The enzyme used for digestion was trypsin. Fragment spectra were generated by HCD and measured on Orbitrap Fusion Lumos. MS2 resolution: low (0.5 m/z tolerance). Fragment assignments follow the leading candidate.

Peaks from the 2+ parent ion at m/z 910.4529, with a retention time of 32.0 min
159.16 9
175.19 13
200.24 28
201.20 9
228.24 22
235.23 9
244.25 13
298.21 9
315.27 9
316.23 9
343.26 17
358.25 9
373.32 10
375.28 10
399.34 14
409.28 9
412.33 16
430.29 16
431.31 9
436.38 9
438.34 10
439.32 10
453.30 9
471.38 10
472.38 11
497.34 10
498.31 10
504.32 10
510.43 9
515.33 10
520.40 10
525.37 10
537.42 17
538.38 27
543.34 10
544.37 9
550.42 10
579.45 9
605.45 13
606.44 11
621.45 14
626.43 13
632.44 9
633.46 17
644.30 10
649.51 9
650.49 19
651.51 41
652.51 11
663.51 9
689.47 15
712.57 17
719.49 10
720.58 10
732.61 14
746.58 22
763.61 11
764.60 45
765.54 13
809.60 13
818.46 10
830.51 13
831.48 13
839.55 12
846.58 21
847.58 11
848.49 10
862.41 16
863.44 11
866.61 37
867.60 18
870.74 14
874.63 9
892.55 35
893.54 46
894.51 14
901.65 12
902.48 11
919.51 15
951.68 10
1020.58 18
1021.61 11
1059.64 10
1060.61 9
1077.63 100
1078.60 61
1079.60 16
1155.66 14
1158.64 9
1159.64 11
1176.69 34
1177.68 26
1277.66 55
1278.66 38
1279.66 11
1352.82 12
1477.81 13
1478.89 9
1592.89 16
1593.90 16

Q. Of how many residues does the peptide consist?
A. Length: 17 residues.

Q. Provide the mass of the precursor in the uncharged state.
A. Mass (neutral) 1818.891 Da, computed as (m/z − 1.00728) × 2.

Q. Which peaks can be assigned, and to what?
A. 175.19 = y1 +R, 375.28 = y3 +LS, 504.32 = y4 +E, 689.47 = y6 +NA, 818.46 = y7 +E, 919.51 = y8 +T, 1020.58 = y9 +T, 1077.63 = y10 +G, 1176.69 = y11 +V, 1277.66 = y12 +T, 1477.81 = y14 +SL, 1592.89 = y15 +D, 228.24 = b2 +NI, 343.26 = b3 +D, 430.29 = b4 +S, 543.34 = b5 +L, 644.30 = b6 +T, 244.25 = y2-18, 358.25 = y3-17, 1059.64 = y10-18, 1158.64 = y11-18, 1159.64 = y11-17, 412.33 = b4-18, 525.37 = b5-18, 626.43 = b6-18, 200.24 = a2, 315.27 = a3, 515.33 = a5, 1021.61 = y9 isotope, 1078.60 = y10 isotope, 1177.68 = y11 isotope, 1278.66 = y12 isotope, 1478.89 = y14 isotope, 1593.90 = y15 isotope

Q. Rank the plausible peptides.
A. {"NIDSLTVGTTENAELSR": "secure"}

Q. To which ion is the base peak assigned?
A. The peak at m/z 1077.63 is assigned to y10, which represents the last 10 residues (GTTENAELSR), charge 1+.

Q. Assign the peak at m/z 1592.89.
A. mz=1592.89; ion=y15; description=the last 15 residues (DSLTVGTTENAELSR), charge 1+

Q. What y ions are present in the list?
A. y1, y3, y4, y6, y7, y8, y9, y10, y11, y12, y14 and y15.

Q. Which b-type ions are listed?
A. b2, b3, b4, b5 and b6.